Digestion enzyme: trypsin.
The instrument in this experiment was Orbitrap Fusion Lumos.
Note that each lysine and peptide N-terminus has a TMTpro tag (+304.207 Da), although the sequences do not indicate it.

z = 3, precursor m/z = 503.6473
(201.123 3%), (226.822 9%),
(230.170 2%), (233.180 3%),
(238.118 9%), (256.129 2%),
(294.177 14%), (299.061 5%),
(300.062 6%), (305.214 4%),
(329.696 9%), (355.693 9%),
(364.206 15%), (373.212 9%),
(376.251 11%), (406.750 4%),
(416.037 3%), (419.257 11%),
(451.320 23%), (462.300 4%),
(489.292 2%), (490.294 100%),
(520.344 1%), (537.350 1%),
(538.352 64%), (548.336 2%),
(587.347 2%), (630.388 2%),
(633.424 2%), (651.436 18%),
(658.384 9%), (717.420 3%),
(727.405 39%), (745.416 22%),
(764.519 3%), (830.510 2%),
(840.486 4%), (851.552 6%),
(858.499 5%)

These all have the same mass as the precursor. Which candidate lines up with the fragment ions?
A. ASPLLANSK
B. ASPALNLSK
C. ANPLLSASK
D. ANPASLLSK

D, namely ANPASLLSK.

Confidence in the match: 0.99
Peak identities: internal-SL = 201.123 | internal-PAS-18 = 238.118 | internal-PAS = 256.129 | cleaved tag = 305.214 | b1 = 376.251 | y1 = 451.320 | a2 = 462.300 | b2 = 490.294 | y2-18 = 520.344 | y2 = 538.352 | b3 = 587.347 | a4 = 630.388 | y3-18 = 633.424 | y3 = 651.436 | b4 = 658.384 | a5 = 717.420 | b5-18 = 727.405 | b5 = 745.416 | y4 = 764.519 | a6 = 830.510 | b6-18 = 840.486 | y5 = 851.552 | b6 = 858.499